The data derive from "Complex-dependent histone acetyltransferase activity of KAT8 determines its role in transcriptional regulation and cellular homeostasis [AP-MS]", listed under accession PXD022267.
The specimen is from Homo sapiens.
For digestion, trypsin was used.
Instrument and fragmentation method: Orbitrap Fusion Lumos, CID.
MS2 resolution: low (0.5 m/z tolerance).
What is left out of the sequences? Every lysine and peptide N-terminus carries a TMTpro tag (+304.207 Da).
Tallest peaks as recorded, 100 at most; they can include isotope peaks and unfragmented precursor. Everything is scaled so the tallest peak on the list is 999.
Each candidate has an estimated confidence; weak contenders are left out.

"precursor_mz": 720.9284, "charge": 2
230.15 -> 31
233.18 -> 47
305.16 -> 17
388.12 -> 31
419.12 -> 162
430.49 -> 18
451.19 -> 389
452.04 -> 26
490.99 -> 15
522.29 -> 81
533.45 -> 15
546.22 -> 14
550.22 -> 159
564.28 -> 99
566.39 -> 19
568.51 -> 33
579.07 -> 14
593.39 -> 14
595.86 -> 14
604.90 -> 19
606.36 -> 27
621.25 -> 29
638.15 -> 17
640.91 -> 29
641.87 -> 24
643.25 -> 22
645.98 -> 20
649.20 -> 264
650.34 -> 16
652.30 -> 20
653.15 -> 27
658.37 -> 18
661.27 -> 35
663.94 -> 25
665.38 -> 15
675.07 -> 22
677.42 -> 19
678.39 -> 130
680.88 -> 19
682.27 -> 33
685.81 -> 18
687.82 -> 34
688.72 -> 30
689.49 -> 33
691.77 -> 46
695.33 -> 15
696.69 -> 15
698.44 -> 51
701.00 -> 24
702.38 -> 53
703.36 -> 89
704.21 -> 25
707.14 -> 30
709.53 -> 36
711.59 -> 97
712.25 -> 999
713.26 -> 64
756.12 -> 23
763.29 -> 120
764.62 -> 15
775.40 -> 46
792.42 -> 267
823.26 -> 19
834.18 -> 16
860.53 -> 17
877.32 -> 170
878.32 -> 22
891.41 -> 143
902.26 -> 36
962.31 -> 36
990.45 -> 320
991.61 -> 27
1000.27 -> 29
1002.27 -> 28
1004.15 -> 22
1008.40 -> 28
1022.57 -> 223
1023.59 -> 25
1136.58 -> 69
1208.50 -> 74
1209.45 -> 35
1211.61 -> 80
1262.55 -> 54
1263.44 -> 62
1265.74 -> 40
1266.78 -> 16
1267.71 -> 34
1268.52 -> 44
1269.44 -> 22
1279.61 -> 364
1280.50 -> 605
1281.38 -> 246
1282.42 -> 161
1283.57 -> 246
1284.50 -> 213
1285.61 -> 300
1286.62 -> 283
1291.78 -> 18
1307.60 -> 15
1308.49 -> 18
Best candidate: NMVNNLK - high, 99%
Formula: C50[13C]14H111N13[15N]4O17S
Calculated mass: 1439.8416 Da
Error: +0.5 ppm
Share of listed intensity explained: 34%
Bonds covered: 6 of 6
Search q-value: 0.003
Protein match: E3 ubiquitin-protein ligase TRIM21 (TRIM21, P19474)
Observed mass: 1439.842 Da
Residues whose order the peaks leave open: none
Peaks accounted for: b1+ 419.12; y1+ 451.19; y1+ M+1 452.04; a2+ 522.29; b2+ 550.22; y2+ 564.28; a3+ 621.25; b3+ 649.20; b3+ M+1 650.34; y3-NH3+ 661.27; y3+ 678.39; precursor-H2O++ 711.59; b4+ 763.29; y4-NH3+ 775.40; y4+ 792.42; b5+ 877.32; b5+ M+1 878.32; y5+ 891.41; b6+ 990.45; b6+ M+1 991.61; y6+ 1022.57; y6+ M+1 1023.59